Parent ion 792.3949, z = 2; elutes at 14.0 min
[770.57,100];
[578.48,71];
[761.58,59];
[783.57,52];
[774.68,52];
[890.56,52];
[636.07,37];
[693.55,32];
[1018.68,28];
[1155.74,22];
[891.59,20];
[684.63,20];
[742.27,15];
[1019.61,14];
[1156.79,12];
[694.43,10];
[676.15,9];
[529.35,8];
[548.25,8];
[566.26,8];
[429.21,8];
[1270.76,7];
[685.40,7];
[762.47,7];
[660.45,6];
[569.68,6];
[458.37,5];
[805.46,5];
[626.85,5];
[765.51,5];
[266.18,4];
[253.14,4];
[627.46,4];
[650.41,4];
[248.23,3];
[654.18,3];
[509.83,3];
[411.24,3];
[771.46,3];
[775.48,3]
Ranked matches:
1. TPDDHKETMAALVR 0.99
Mods: none; Molecular formula: C66H110N20O23S; Theoretical neutral mass: 1582.7773 Da; Intensity explained: 71%; Cleavages seen: 10 of 13; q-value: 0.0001; Observed mass: 1582.775 Da
Peak annotations:
458.37: y4
529.35: y5
660.45: y6
761.58: y7
890.56: y8
1018.68: y9
509.83: y9²⁺
1155.74: y10
578.48: y10²⁺
1270.76: y11
636.07: y11²⁺
693.55: y12²⁺
742.27: y13²⁺
429.21: b4
566.26: b5
694.43: b6
684.63: y12-H2O²⁺
411.24: b4-H2O
548.25: b5-H2O
805.46: b7-H2O
783.57: p-H2O²⁺
762.47: y7 isotope
891.59: y8 isotope
1019.61: y9 isotope
1156.79: y10 isotope

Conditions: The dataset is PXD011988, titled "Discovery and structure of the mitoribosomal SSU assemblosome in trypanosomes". Species: Trypanosoma brucei brucei TREU927. Digested with trypsin. MS instrument: LTQ Orbitrap Elite. Fragment tolerance: 0.5 m/z.